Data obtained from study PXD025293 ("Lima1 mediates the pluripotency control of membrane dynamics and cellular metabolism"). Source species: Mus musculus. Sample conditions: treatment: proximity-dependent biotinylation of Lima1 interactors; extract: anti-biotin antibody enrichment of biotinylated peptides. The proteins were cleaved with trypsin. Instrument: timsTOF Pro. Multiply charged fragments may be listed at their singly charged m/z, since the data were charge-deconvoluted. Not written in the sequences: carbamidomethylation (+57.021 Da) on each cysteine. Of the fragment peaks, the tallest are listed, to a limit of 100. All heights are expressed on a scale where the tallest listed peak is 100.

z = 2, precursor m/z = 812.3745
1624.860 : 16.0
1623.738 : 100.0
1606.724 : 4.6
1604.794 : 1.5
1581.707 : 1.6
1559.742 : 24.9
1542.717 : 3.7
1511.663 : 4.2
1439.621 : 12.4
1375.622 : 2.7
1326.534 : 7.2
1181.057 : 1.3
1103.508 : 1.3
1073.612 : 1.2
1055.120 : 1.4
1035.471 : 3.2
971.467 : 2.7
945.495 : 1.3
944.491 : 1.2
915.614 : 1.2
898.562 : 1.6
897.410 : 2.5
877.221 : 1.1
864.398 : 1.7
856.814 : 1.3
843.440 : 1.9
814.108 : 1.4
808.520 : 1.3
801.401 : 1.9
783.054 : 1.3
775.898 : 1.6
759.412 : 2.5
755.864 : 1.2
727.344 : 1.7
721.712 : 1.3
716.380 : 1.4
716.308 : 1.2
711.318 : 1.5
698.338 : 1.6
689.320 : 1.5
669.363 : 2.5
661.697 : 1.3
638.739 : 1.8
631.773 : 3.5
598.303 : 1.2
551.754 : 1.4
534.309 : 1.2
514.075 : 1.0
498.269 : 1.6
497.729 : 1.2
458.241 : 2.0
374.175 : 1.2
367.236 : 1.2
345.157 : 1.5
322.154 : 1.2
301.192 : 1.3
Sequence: LALCMGNHELYM[Oxidation]R 90%
Calculated monoisotopic mass: 1622.7367 Da; Precursor error: -1.4 ppm; Intensity explained: 56%; Cleavages seen: 8 of 12; Precursor neutral mass: 1622.734 Da; Termini: one end was not made by the enzyme
Peaks accounted for: precursor 1623.738, y11 1439.621, y10 1326.534, y8 1035.471, y11-64 1375.622, y8-64 971.467, b8 897.410, b4 458.241, y6 864.398, y5 727.344, y11-18^2 711.318, b12-18^2 716.308, y2 322.154, y4 598.303